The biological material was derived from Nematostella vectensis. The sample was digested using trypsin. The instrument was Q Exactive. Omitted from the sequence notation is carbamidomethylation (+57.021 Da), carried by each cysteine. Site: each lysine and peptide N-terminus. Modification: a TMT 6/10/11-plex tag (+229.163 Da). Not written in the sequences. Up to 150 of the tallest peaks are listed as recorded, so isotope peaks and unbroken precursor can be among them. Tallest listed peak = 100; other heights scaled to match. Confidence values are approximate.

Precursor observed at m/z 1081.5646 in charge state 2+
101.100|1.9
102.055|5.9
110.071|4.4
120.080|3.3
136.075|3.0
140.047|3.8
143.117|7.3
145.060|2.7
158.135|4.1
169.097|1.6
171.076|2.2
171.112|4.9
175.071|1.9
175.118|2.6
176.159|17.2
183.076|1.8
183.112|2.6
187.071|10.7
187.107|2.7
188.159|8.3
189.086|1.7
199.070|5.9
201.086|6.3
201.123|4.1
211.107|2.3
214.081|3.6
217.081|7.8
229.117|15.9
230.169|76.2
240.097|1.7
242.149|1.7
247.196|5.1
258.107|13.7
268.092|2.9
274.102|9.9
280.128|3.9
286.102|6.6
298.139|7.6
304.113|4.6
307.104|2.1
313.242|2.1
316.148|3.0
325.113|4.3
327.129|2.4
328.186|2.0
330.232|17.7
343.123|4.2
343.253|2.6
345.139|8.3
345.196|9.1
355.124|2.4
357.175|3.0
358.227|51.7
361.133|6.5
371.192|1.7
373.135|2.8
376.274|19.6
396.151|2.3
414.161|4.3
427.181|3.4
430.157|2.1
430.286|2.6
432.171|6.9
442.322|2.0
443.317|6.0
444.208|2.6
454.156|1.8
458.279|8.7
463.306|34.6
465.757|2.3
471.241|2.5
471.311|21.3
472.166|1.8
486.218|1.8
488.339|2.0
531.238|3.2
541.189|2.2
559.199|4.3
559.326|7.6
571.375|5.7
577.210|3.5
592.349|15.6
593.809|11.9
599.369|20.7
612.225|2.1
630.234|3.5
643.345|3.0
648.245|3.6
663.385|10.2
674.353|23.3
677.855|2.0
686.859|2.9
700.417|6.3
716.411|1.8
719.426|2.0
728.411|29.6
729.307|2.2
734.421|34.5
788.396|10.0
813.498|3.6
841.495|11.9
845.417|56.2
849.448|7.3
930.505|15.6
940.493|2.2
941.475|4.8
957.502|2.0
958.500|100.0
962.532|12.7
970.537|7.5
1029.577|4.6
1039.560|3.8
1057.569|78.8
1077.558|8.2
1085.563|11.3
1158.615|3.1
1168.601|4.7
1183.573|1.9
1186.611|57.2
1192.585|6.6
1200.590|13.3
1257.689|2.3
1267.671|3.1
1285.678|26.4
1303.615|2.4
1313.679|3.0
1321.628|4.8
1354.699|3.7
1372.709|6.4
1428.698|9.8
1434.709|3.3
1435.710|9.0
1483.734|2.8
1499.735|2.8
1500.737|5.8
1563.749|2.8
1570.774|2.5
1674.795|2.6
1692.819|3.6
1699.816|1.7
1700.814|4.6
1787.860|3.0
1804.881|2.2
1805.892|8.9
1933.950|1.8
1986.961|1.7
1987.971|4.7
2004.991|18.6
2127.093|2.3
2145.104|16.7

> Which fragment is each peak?
y1 +K (376.27); y2 +S (463.31); y3 +E (592.35); y4 +A (663.39); y5 +A (734.42); y6 +D (849.45); y7 +L (962.53); y8 +D (1077.56); y9 +D (1192.59); y10 +E (1321.63); y11 +L (1434.71); y12 +Q(+0.98) (1563.75); y14 +LQ (1804.88); b1 +Q (358.23); b2 +L (471.31); b3 +Q (599.37); b4 +Q(+0.98) (728.41); b5 +L (841.50); b6 +E (970.54); b7 +D (1085.56); b8 +D (1200.59); b9 +L (1313.68); b10 +D (1428.70); b11 +A (1499.74); b12 +A (1570.77); b13 +E (1699.82); y5-H2O (716.41); y10-H2O (1303.62); y13-NH3 (1674.80); y14-NH3 (1787.86); b8-NH3 (1183.57); a1 (330.23); a2 (443.32); a3 (571.38); a4 (700.42); a5 (813.50); a7 (1057.57); a9 (1285.68); int. DAA (258.11); int. LQQ(+0.98) (371.19); Imm-E (102.06); whole tag (230.17)

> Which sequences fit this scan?
1. QLQQ(+0.98)LEDDLDAAESK | near certain, 99%

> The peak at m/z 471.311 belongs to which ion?
Peak at m/z 471.311, assigned b2: the first 2 residues (QL), charge 1+.

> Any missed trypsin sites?
It has none.

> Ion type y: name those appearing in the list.
y1, y2, y3, y4, y5, y6, y7, y8, y9, y10, y11, y12 and y14.

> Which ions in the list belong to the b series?
b1, b2, b3, b4, b5, b6, b7, b8, b9, b10, b11, b12 and b13.